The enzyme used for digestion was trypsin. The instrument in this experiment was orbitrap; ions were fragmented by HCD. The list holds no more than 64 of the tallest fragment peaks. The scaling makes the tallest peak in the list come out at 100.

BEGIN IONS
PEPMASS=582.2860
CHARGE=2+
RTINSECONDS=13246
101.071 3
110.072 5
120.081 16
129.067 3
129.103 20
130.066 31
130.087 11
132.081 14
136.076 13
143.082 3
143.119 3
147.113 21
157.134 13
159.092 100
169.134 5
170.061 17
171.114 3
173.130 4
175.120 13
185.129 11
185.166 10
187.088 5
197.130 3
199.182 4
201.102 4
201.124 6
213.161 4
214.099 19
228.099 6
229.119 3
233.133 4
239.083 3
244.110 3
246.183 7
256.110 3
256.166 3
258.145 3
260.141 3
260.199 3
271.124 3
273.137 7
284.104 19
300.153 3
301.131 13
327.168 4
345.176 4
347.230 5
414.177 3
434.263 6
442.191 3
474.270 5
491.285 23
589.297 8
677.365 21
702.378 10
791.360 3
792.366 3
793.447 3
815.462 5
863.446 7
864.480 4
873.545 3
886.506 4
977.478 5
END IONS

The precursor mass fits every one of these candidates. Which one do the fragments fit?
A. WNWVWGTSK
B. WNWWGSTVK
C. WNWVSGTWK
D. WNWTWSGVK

Best fit: B
The b and y ions that match come to 5 for A, 8 for B, 5 for C and 6 for D.

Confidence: 0.99
Fragment matches: 147.11 y(1)+ | 246.18 y(2)+ | 347.23 y(3)+ | 434.26 y(4)+ | 491.29 y(5)+ | 677.37 y(6)+ | 863.45 y(7)+ | 301.13 b(2)+ | 129.10 y(1)-H2O+ | 130.09 y(1)-NH3+ | 284.10 b(2)-NH3+ | 273.14 a(2)+ | 173.13 internal TV-CO | 201.12 internal TV | 244.11 internal WG | 345.18 internal GSTV | 159.09 imm W